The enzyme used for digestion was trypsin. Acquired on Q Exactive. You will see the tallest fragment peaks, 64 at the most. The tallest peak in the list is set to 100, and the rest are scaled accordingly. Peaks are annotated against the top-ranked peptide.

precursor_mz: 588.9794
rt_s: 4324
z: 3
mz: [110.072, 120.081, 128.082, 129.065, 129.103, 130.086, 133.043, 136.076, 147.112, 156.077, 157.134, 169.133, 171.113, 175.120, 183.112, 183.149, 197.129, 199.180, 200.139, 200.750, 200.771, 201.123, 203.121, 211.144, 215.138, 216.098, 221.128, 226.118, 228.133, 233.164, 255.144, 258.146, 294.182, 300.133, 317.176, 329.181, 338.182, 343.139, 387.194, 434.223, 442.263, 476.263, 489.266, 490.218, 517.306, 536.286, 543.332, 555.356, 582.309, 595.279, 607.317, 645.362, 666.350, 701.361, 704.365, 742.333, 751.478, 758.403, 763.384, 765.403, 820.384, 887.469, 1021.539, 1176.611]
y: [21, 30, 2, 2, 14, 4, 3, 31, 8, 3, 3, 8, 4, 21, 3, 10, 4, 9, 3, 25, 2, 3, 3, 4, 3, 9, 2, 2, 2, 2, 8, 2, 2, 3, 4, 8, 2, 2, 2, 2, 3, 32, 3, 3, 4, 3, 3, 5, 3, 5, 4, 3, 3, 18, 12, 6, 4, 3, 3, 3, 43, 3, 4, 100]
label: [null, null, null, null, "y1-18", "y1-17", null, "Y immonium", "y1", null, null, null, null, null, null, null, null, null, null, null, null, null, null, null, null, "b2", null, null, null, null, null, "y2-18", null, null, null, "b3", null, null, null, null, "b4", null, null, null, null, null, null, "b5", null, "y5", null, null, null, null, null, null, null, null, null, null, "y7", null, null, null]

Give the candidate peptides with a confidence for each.
  TNLIINYLPQSMTEK, 0.99

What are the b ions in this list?
b2, b3, b4 and b5.

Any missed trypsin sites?
Missed cleavages: none.